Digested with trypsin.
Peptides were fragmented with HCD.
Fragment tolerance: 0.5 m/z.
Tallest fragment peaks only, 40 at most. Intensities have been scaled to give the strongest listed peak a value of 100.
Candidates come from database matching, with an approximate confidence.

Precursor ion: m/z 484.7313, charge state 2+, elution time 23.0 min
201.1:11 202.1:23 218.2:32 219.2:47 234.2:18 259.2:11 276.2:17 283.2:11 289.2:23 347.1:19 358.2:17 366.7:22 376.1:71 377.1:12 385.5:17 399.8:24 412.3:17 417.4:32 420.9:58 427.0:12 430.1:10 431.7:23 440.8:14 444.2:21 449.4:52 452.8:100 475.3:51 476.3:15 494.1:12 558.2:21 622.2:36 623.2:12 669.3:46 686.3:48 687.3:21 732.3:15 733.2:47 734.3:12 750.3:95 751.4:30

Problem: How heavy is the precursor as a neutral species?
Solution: With 1.00728 as the proton mass, (m/z − 1.00728) × 2 = 967.448 Da.

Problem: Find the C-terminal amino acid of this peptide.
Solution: K = lysine.

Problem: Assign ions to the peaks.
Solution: 218.2 is y2 +AK, 289.2 is y3 +A, 376.1 is y4 +S, 475.3 is y5 +V, 622.2 is y6 +M[Oxidation], 750.3 is y7 +Q, 449.4 is y8^2 +M[Oxidation], 219.2 is b2 +AM[Oxidation], 347.1 is b3 +Q, 494.1 is b4 +M[Oxidation], 358.2 is y4-18, 201.1 is b2-18 or y2-17, 733.2 is b7-18 or y7-17, 377.1 is y4 13C, 476.3 is y5 13C, 623.2 is y6 13C

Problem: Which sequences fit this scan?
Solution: AM[Oxidation]QM[Oxidation]VSAAK
Match confidence: near certain

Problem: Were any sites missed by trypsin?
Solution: No missed cleavages.

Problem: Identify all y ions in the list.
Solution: y2, y3, y4, y5, y6, y7 and y8.

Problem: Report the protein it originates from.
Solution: ATP synthase gamma chain (atpG, P37810), residues 23 to 31.